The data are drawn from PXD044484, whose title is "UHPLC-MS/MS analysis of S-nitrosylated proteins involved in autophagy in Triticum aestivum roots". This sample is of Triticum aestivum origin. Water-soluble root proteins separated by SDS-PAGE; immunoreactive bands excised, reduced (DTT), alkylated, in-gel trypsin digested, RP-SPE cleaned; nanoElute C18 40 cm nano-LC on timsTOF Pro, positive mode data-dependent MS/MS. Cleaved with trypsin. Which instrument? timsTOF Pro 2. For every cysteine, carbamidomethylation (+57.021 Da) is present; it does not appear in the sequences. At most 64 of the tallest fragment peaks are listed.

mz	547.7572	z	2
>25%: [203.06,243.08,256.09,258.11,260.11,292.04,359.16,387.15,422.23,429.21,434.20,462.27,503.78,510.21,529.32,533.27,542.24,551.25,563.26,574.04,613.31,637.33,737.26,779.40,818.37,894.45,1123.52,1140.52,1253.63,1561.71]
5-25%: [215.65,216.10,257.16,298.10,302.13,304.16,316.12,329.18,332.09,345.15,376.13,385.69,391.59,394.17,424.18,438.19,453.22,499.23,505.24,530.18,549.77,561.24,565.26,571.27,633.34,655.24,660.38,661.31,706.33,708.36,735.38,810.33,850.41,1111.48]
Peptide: (ac)-ASDAASQFQK - 99%
Elemental formula: C46H71N13O18; Monoisotopic mass: 1093.5040 Da; Backbone bonds with an ion: 5 of 9; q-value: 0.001; Order not shown by the fragments: A1-S2, S6-Q7, F8-K10
Ions assigned: 422.23 is y3, 637.33 is y5, 708.36 is y6, 779.40 is y7, 894.45 is y8, 316.12 is b3, 387.15 is b4, 257.16 is y2-H2O, 533.27 is y4-NH3, 298.10 is b3-H2O